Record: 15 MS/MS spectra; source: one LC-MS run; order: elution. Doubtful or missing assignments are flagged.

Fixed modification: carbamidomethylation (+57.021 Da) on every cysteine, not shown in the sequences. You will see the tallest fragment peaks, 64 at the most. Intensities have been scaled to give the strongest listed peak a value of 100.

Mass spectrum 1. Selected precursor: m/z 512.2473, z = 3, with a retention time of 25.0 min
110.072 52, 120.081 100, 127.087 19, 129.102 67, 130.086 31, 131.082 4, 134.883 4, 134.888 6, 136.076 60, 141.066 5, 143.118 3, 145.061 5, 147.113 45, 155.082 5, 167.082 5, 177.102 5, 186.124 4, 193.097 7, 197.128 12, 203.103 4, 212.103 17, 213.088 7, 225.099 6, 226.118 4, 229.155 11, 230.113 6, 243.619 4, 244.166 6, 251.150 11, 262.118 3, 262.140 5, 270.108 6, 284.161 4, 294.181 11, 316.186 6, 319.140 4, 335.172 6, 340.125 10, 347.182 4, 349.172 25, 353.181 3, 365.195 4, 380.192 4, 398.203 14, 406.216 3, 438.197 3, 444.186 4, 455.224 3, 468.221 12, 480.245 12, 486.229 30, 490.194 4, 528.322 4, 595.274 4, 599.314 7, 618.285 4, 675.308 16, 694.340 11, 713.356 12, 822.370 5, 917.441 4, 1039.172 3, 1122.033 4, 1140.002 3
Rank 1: KGPN[Deamidated]GYGFNLHSDK
Est. probability: 0.90
PTMs: deamidation on N4
Matched intensity: 76%
Cleavages seen: 11 of 13
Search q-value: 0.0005
Source protein: Na(+)/H(+) exchange regulatory cofactor NHE-RF1 (Nherf1, P70441)
Position in protein: 154-167
Ion assignments: 110.072 (H immonium), 120.081 (F immonium), 127.087 (GP-CO internal), 129.102 (y1-H2O), 130.086 (y1-NH3), 136.076 (Y immonium), 147.113 (y1), 155.082 (GP internal), 186.124 (b2), 213.088 (PN[Deamidated] internal), 225.099 (HS internal), 243.619 (y4 2+), 251.150 (LH internal), 262.118 (FN internal), 262.140 (y2), 270.108 (GPN[Deamidated] internal), 319.140 (GFN internal), 340.125 (HSD internal), 349.172 (y3), 365.195 (NLH internal), 380.192 (b4-H2O), 398.203 (b4), 438.197 (b5-NH3), 455.224 (b5), 468.221 (y4-H2O), 486.229 (y4), 490.194 (PN[Deamidated]GYG internal), 599.314 (y5), 618.285 (b6), 675.308 (b7), 713.356 (y6), 822.370 (b8), 917.441 (y8)

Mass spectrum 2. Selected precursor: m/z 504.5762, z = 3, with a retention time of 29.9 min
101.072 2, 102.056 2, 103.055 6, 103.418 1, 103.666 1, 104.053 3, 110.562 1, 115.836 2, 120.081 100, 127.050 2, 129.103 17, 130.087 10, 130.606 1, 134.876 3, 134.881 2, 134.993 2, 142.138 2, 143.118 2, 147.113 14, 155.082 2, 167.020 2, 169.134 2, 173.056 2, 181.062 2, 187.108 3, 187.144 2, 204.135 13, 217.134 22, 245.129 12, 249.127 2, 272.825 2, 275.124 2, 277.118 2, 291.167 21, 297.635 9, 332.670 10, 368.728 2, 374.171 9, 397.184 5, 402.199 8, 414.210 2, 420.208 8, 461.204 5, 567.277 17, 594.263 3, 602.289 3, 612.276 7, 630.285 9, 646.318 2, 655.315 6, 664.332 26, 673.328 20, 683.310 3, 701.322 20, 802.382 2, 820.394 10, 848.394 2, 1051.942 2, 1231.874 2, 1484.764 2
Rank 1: EERQSAFPFESGK
Est. probability: 0.99
PTMs: none
Matched intensity: 84%
Cleavages seen: 8 of 12
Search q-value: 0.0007
Source protein: Galectin-3 (Lgals3, P16110)
Position in protein: 198-210
Ion assignments: 101.072 (Q immonium), 102.056 (a1), 120.081 (F immonium), 129.103 (y1-H2O), 130.087 (y1-NH3), 147.113 (y1), 187.108 (y2-NH3), 204.135 (y2), 217.134 (FP-CO internal), 245.129 (FP internal), 277.118 (FE internal), 291.167 (y3), 332.670 (y6 2+), 374.171 (PFE internal), 397.184 (b3-H2O), 402.199 (y4-H2O), 414.210 (ERQ internal), 420.208 (y4), 461.204 (PFES internal), 567.277 (y5), 602.289 (a5), 612.276 (b5-H2O), 630.285 (b5), 646.318 (y6-H2O), 664.332 (y6), 673.328 (a6), 683.310 (b12 2+), 701.322 (b6), 820.394 (a7), 848.394 (b7)

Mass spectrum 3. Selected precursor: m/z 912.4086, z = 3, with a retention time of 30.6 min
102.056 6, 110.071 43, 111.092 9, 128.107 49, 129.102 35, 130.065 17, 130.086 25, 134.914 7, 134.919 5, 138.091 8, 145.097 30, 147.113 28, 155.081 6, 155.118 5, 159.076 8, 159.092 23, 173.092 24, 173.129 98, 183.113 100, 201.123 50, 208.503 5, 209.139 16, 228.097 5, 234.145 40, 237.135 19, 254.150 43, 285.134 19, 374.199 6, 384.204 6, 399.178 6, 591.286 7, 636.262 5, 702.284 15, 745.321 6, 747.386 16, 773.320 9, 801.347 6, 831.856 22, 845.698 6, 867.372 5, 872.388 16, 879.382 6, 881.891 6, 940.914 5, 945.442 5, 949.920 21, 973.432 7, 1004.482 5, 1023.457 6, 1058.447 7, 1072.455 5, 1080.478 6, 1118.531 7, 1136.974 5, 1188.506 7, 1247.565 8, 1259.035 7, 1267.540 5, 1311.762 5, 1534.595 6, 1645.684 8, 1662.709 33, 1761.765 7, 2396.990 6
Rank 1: VTASSENFHVGENDENQERGNWSK as its M+1 isotope
Est. probability: 0.99
PTMs: none
Matched intensity: 80%
Cleavages seen: 14 of 23
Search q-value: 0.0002
Source protein: Sodium- and chloride-dependent neutral and basic amino acid transporter B(0+) (Slc6a14, Q9JMA9)
Position in protein: 18-41
Ion assignments: 102.056 (E immonium), 110.071 (H immonium), 129.102 (y1-H2O), 130.086 (y1-NH3), 145.097 (TA-CO internal), 147.113 (y1), 155.081 (TA-H2O internal), 159.076 (AS internal), 159.092 (W immonium), 173.092 (TA internal), 173.129 (a2), 183.113 (b2-H2O), 201.123 (b2), 209.139 (HV-CO internal), 234.145 (y2), 237.135 (HV internal), 254.150 (b3-H2O), 285.134 (FH internal), 374.199 (y6 2+), 384.204 (FHV internal), 399.178 (NFH internal), 591.286 (y5), 747.386 (y6), 831.856 (y14 2+), 872.388 (y15-H2O 2+), 940.914 (y16-H2O 2+), 945.442 (a9), 949.920 (y16 2+), 973.432 (b9), 1004.482 (y8), 1023.457 (y17 2+), 1072.455 (b19 2+), 1080.478 (y18 2+), 1118.531 (y9), 1188.506 (y20 2+), 1247.565 (y10), 1259.035 (y22-NH3 2+), 1267.540 (y22 2+), 1645.684 (y14-NH3), 1662.709 (y14), 1761.765 (y15)

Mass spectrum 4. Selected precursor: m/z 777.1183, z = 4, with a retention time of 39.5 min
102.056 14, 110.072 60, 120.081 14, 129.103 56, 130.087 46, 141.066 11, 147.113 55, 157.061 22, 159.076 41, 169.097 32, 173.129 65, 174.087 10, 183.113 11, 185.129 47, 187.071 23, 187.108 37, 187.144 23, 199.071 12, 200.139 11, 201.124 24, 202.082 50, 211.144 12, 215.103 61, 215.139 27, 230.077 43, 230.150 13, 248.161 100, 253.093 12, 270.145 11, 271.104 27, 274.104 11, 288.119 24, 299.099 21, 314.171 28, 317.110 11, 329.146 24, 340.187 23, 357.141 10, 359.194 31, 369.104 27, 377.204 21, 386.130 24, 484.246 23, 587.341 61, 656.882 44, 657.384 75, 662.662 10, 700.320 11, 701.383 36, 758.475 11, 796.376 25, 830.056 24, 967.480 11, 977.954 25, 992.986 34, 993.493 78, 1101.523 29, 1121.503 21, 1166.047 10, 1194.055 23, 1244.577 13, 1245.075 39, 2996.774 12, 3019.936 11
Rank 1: VDNSSLTGESEPQARSTEFTHENPLETK as its M+2 isotope
Est. probability: 0.90
PTMs: none
Matched intensity: 54%
Cleavages seen: 11 of 27
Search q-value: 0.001
Source protein: Potassium-transporting ATPase alpha chain 2 (Atp12a, Q9Z1W8)
Position in protein: 224-251
Ion assignments: 102.056 (E immonium), 110.072 (H immonium), 120.081 (F immonium), 129.103 (y1-H2O), 130.087 (y1-NH3), 147.113 (y1), 187.108 (a2), 215.103 (b2), 230.150 (y2-H2O), 248.161 (y2), 274.104 (GES internal), 288.119 (TGE internal), 299.099 (DNS-H2O internal), 317.110 (DNS internal), 329.146 (b3), 340.187 (PLE internal), 359.194 (y3-H2O), 377.204 (y3), 484.246 (y8 2+), 587.341 (y5), 700.320 (b7-NH3), 701.383 (y6), 796.376 (y21 3+), 830.056 (y22 3+), 967.480 (y8), 992.986 (y17 2+), 993.493 (y17 2+ iso1), 1194.055 (y21 2+), 1244.577 (y22 2+), 1245.075 (y22 2+ iso1)

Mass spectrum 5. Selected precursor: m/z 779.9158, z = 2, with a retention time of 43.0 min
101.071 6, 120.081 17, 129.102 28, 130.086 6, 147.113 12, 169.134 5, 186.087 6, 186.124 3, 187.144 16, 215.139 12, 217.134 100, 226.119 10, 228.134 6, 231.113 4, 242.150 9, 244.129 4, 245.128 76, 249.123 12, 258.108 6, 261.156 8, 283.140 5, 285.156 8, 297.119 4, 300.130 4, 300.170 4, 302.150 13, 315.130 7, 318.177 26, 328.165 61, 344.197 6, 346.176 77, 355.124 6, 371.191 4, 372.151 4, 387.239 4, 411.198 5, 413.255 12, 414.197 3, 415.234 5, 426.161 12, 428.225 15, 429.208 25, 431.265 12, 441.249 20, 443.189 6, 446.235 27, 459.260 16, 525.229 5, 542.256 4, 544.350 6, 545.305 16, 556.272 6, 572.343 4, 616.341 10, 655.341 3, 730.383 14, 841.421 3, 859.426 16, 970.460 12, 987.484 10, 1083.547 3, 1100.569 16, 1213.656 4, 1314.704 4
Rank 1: PFTILQENAVQGNK
Est. probability: 0.99
PTMs: none
Matched intensity: 88%
Cleavages seen: 12 of 13
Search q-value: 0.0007
Source protein: Mucin-2 (Fcgbpl1, E9PVG8)
Position in protein: 872-885
Ion assignments: 101.071 (Q immonium), 120.081 (F immonium), 129.102 (y1-H2O), 130.086 (y1-NH3), 147.113 (y1), 186.087 (NA internal), 187.144 (TI-CO internal), 215.139 (TI internal), 217.134 (a2), 228.134 (VQ internal), 231.113 (FT-H2O internal), 242.150 (LQ internal), 244.129 (y2-NH3), 245.128 (b2), 249.123 (FT internal), 258.108 (QE internal), 261.156 (y2), 285.156 (NAV internal), 297.119 (ENA-H2O internal), 300.130 (QGN internal), 315.130 (ENA internal), 318.177 (y3), 328.165 (b3-H2O), 346.176 (b3), 371.191 (LQE internal), 372.151 (QEN internal), 414.197 (ENAV internal), 428.225 (y4-H2O), 429.208 (y4-NH3), 431.265 (a4), 441.249 (b4-H2O), 443.189 (QENA internal), 446.235 (y4), 459.260 (b4), 544.350 (a5), 545.305 (y5), 572.343 (b5), 616.341 (y6), 730.383 (y7), 841.421 (y8-H2O), 859.426 (y8), 970.460 (y9-NH3), 987.484 (y9), 1083.547 (y10-NH3), 1100.569 (y10), 1213.656 (y11), 1314.704 (y12)

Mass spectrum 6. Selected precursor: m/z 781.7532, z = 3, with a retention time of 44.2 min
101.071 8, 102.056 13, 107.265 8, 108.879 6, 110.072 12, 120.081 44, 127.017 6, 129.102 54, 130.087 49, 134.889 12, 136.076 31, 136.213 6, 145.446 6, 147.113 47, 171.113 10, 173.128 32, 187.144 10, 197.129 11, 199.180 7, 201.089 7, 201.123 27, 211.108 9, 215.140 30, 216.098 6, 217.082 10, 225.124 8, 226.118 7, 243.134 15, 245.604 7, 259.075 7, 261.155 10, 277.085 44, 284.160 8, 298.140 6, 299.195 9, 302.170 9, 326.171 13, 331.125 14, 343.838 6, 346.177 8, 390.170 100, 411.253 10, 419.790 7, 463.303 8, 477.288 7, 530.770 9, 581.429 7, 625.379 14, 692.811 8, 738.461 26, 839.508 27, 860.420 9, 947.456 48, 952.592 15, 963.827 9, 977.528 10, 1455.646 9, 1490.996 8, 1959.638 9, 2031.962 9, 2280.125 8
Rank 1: VQRQLLTLSNELSQARDENK as its M+1 isotope
Est. probability: 0.90
PTMs: none
Matched intensity: 38%
Cleavages seen: 9 of 19
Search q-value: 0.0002
Source protein: Ezrin (Ezr, P26040)
Position in protein: 527-546
Ion assignments: 101.071 (Q immonium), 102.056 (E immonium), 129.102 (y1-H2O), 130.087 (y1-NH3), 147.113 (y1), 211.108 (b2-NH3), 261.155 (y2), 284.160 (TLS-H2O internal), 302.170 (TLS internal), 331.125 (SNE internal), 411.253 (b7-H2O 2+), 530.770 (y9 2+), 625.379 (b5), 738.461 (b6), 839.508 (b7), 860.420 (y7), 947.456 (y8), 952.592 (b8)

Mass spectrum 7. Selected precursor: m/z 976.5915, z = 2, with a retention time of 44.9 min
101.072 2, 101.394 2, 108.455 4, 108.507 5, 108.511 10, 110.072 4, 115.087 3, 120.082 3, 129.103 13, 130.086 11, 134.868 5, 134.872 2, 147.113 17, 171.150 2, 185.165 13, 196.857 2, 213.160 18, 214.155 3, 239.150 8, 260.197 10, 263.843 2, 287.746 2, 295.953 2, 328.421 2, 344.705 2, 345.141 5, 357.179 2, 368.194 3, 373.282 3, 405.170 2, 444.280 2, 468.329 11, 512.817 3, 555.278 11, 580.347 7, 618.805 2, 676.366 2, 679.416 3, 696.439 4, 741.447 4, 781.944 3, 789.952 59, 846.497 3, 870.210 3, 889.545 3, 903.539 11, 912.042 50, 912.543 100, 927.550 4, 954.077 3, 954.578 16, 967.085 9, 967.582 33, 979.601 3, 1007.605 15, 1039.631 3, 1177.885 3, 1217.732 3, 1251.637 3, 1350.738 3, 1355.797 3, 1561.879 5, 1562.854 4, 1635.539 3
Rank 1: LVVREVATRPLTQDLLK as its M+1 isotope
Est. probability: 0.90
PTMs: none
Matched intensity: 48%
Cleavages seen: 7 of 16
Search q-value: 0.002
Source protein: Villin-1 (Vil1, Q62468)
Position in protein: 265-281
Ion assignments: 101.072 (Q immonium), 129.103 (y1-H2O), 130.086 (y1-NH3), 147.113 (y1), 185.165 (a2), 213.160 (b2), 260.197 (y2), 345.141 (TQD internal), 357.179 (QDL internal), 373.282 (y3), 468.329 (b4), 512.817 (b9 2+), 555.278 (PLTQD internal), 580.347 (b5-NH3), 679.416 (b6-NH3), 696.439 (b6), 789.952 (b14 2+), 846.497 (b15 2+), 927.550 (y8), 967.085 (precursor-H2O 2+), 967.582 (precursor-NH3 2+), 1007.605 (b9-NH3), 1217.732 (b11-NH3), 1561.879 (b14-NH3)

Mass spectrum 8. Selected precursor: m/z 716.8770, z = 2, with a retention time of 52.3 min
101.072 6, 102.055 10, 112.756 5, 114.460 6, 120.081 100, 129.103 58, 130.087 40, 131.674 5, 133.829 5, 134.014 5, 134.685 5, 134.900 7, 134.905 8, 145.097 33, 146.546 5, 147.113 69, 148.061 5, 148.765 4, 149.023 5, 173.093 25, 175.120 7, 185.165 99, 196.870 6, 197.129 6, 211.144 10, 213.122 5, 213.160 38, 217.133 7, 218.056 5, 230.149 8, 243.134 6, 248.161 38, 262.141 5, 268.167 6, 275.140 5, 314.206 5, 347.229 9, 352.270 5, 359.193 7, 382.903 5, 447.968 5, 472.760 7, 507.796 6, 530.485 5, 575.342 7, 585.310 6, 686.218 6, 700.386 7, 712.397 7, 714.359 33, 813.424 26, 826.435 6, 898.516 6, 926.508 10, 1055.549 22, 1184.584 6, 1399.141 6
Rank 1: REWLEVLEETK as its M+1 isotope
Est. probability: 0.99
PTMs: none
Matched intensity: 40%
Cleavages seen: 7 of 10
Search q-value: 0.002
Source protein: Exocyst complex component 8 (Exoc8, Q6PGF7)
Position in protein: 262-272
Ion assignments: 102.055 (E immonium), 129.103 (y1-H2O), 130.087 (y1-NH3), 147.113 (y1), 230.149 (y2-H2O), 248.161 (y2), 359.193 (y3-H2O), 585.310 (b4), 700.386 (y6-H2O), 714.359 (b5), 813.424 (b6), 898.516 (a7), 926.508 (b7), 1055.549 (b8), 1184.584 (b9)

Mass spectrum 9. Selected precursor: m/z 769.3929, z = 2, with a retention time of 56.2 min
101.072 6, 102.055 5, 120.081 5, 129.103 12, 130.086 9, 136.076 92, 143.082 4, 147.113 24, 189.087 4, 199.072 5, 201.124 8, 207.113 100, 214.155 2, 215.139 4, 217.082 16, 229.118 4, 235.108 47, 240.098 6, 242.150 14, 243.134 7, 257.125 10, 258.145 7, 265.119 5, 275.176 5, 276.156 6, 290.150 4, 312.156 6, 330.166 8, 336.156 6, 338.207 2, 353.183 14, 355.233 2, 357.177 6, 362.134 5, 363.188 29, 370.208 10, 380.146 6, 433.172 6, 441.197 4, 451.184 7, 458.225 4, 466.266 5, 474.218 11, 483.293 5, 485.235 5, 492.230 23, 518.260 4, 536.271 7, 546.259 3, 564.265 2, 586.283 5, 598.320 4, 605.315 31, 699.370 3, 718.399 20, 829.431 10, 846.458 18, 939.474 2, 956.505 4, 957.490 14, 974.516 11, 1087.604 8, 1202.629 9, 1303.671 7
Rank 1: AYTDLQQILESEK
Est. probability: 0.99
PTMs: none
Matched intensity: 91%
Cleavages seen: 11 of 12
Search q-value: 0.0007
Source protein: Tubulin-specific chaperone A (Tbca, P48428)
Position in protein: 74-86
Ion assignments: 101.072 (Q immonium), 102.055 (E immonium), 129.103 (y1-H2O), 130.086 (y1-NH3), 136.076 (Y immonium), 147.113 (y1), 189.087 (TD-CO internal), 199.072 (TD-H2O internal), 201.124 (DL-CO internal), 207.113 (a2), 214.155 (LQ-CO internal), 215.139 (LE-CO internal), 217.082 (TD internal), 229.118 (DL internal), 235.108 (b2), 242.150 (LQ internal), 243.134 (LE internal), 257.125 (QQ internal), 258.145 (y2-H2O), 265.119 (YT internal), 276.156 (y2), 312.156 (TDL-H2O internal), 330.166 (TDL internal), 336.156 (b3), 355.233 (QIL internal), 357.177 (DLQ internal), 362.134 (YTD-H2O internal), 363.188 (y3), 370.208 (LQQ internal), 380.146 (YTD internal), 433.172 (b4-H2O), 451.184 (b4), 458.225 (TDLQ internal), 474.218 (y4-H2O), 483.293 (LQQI internal), 485.235 (DLQQ internal), 492.230 (y4), 536.271 (a5), 546.259 (b5-H2O), 564.265 (b5), 605.315 (y5), 718.399 (y6), 829.431 (y7-NH3), 846.458 (y7), 956.505 (y8-H2O), 957.490 (y8-NH3), 974.516 (y8), 1087.604 (y9), 1202.629 (y10), 1303.671 (y11)

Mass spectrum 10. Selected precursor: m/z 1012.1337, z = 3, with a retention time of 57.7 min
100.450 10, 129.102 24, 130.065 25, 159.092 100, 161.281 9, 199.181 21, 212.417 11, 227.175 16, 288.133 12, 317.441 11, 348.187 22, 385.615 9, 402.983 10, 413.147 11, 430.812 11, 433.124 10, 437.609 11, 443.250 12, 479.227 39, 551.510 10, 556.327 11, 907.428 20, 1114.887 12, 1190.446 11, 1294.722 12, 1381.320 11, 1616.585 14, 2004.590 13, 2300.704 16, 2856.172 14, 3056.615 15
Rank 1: IITEVQQDGQDFTWSQSYSGGNIMSNK as its M+1 isotope
Est. probability: 0.50
Next best: none of these, probability 0.50
Ion assignments: 129.102 (y1-H2O), 159.092 (W immonium), 199.181 (a2), 227.175 (b2), 288.133 (TW internal), 348.187 (y3), 443.250 (ITEV internal), 479.227 (y4), 556.327 (b5), 907.428 (y9)

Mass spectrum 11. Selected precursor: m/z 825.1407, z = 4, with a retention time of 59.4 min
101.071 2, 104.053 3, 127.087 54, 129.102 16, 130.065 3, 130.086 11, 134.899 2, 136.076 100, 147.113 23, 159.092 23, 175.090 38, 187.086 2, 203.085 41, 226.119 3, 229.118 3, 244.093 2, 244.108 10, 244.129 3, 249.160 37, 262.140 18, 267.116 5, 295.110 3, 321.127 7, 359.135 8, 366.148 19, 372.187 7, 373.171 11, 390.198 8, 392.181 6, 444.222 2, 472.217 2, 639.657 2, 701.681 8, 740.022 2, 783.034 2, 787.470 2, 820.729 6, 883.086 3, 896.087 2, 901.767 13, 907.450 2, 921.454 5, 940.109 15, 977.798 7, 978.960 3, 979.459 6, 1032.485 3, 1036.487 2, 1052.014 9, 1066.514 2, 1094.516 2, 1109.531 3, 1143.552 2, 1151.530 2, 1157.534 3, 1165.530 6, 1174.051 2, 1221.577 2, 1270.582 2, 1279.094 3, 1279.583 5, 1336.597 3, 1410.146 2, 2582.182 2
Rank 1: AMYIDGWIEDGEVRMNPPRPETSYVQDK as its M+1 isotope
Est. probability: 0.99
PTMs: none
Matched intensity: 74%
Cleavages seen: 14 of 27
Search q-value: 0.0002
Source protein: Calcium-activated chloride channel regulator 1 (Clca1, Q9D7Z6)
Position in protein: 696-723
Ion assignments: 101.071 (Q immonium), 104.053 (M immonium), 129.102 (y1-H2O), 130.086 (y1-NH3), 136.076 (Y immonium), 147.113 (y1), 159.092 (W immonium), 175.090 (a2), 187.086 (y3-NH3 2+), 203.085 (b2), 229.118 (ID internal), 244.093 (QD internal), 244.108 (GW internal), 244.129 (y2-H2O), 262.140 (y2), 267.116 (MY-CO internal), 295.110 (MY internal), 359.135 (DGW internal), 366.148 (b3), 372.187 (y3-H2O), 373.171 (y3-NH3), 390.198 (y3), 392.181 (YID internal), 472.217 (IDGW internal), 639.657 (y16 3+), 701.681 (y18 3+), 740.022 (y19 3+), 783.034 (y20 3+), 820.729 (y21 3+), 901.767 (y23 3+), 940.109 (y24 3+), 977.798 (y25 3+), 1052.014 (y18 2+), 1066.514 (y9), 1109.531 (y19 2+), 1165.530 (y20-NH3 2+), 1174.051 (y20 2+), 1221.577 (y21-H2O 2+), 1270.582 (b22-H2O 2+), 1279.583 (b22 2+)

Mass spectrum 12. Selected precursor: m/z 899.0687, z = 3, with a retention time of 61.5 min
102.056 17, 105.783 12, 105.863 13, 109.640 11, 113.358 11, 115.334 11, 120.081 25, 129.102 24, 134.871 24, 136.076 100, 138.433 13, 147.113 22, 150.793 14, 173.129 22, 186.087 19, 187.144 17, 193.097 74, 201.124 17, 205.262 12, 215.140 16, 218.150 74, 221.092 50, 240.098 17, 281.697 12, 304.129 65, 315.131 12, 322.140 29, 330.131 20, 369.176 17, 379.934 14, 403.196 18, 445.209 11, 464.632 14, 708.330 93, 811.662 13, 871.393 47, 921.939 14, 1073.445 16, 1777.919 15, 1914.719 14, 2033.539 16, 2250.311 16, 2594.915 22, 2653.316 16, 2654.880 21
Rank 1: GYTVGGDAMITLGQEQDSYGGNFDAK as its M+1 isotope
Est. probability: 0.50
Next best: GYTVGGDAMITLGQ[Deamidated]EQDSYGGNFDAK, probability 0.25; GYTVGGDAMITLGQEQ[Deamidated]DSYGGNFDAK, probability 0.15
The extra dalton could be deamidation or an isotope peak.
Source protein: Pentraxin family member (Mptx1, A0A0R4J077)
Position in protein: 141-166
Ion assignments (top candidate): 102.056 (E immonium), 120.081 (F immonium), 129.102 (y1-H2O), 136.076 (Y immonium), 147.113 (y1), 186.087 (GQ internal), 187.144 (IT-CO internal), 193.097 (a2), 201.124 (y2-NH3), 215.140 (IT internal), 218.150 (y2), 221.092 (b2), 304.129 (b3-H2O), 315.131 (GQE internal), 322.140 (b3), 403.196 (b4-H2O), 708.330 (y7), 871.393 (y8), 1073.445 (y10)

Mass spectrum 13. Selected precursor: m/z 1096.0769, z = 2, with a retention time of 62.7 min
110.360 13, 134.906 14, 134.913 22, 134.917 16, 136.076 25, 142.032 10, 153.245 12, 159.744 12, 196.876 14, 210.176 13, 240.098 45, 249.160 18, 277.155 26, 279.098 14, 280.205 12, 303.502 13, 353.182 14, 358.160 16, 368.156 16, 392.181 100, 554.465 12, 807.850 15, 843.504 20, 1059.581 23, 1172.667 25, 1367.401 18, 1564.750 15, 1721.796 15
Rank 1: LYDIEQQQITDALENIRK as its M+1 isotope
Est. probability: 0.90
PTMs: none
Matched intensity: 47%
Cleavages seen: 5 of 17
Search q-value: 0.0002
Source protein: Lambda-crystallin homolog (Cryl1, Q99KP3)
Position in protein: 34-51
Ion assignments: 136.076 (Y immonium), 249.160 (a2), 277.155 (b2), 279.098 (YD internal), 358.160 (DIE internal), 392.181 (b3), 843.504 (y7), 1059.581 (y9), 1172.667 (y10)

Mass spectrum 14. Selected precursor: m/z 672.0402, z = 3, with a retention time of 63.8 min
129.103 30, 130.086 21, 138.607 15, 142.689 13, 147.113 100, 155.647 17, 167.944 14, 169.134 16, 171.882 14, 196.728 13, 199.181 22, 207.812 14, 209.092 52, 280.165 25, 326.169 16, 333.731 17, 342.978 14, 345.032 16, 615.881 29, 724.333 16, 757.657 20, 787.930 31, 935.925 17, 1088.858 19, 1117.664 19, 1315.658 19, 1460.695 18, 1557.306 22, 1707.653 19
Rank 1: EPVLNDDLPSRLLYGAIK as its M+1 isotope
Est. probability: 0.90
PTMs: none
Matched intensity: 45%
Cleavages seen: 5 of 17
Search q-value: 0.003
Source protein: Dimethylaniline monooxygenase [N-oxide-forming] 2 (Fmo2, Q8K2I3)
Position in protein: 281-298
Ion assignments: 129.103 (y1-H2O), 130.086 (y1-NH3), 147.113 (y1), 209.092 (b2-H2O), 326.169 (b3), 615.881 (y11 2+), 787.930 (y14 2+), 1117.664 (y10)

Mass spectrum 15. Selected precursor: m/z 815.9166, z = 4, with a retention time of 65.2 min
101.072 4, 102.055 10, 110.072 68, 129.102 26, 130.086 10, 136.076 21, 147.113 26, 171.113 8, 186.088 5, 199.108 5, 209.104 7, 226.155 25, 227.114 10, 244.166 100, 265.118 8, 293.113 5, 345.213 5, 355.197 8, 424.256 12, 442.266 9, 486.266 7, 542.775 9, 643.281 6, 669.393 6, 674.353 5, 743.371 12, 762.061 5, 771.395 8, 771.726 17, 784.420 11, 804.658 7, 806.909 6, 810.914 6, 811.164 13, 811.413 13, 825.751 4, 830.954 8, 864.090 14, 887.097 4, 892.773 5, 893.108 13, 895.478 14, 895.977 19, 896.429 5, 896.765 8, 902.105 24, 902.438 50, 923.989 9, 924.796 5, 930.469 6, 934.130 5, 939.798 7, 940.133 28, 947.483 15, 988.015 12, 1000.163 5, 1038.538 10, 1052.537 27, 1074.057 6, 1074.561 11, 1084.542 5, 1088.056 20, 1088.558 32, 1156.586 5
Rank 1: SRLEQEIATYRSLLEGQEAHYN[Deamidated]NLPTPK as its M+2 isotope
Est. probability: 0.80
Next best: SRLEQEIATYRSLLEGQEAHYNN[Deamidated]LPTPK as its M+2 isotope, probability 0.10
Source protein: Keratin, type I cytoskeletal 19 (Krt19, P19001)
Position in protein: 374-401
Ion assignments (top candidate): 101.072 (Q immonium), 102.055 (E immonium), 110.072 (H immonium), 129.102 (y1-H2O), 130.086 (y1-NH3), 136.076 (Y immonium), 147.113 (y1), 171.113 (PT-CO internal), 186.088 (GQ internal), 199.108 (PT internal), 209.104 (AH internal), 226.155 (y2-H2O), 227.114 (b2-NH3), 244.166 (y2), 265.118 (TY internal), 345.213 (y3), 424.256 (y4-H2O), 442.266 (y4), 486.266 (b4), 542.775 (y9 2+), 669.393 (y6), 674.353 (b11 2+), 743.371 (b6), 771.395 (b20 3+), 771.726 (b20 3+ iso1), 784.420 (y7), 810.914 (precursor-H2O 4+), 811.164 (precursor-NH3 4+), 811.413 (precursor-NH3 4+ iso1), 825.751 (b21 3+), 830.954 (b14 2+), 864.090 (b22 3+), 895.478 (b15 2+), 895.977 (b15 2+ iso1), 902.105 (b23 3+), 902.438 (b23 3+ iso1), 923.989 (b16 2+), 939.798 (b24 3+), 940.133 (b24 3+ iso1), 947.483 (y8), 988.015 (b17 2+), 1052.537 (b18 2+), 1084.542 (y9), 1088.056 (b19 2+), 1088.558 (b19 2+ iso1), 1156.586 (b20 2+)

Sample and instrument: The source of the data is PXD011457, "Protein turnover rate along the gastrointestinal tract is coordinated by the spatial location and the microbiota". The sample analysed here came from Mus musculus. Recorded for this sample: treatment: germ-free. The sample was digested using trypsin. Fragmentation used: HCD.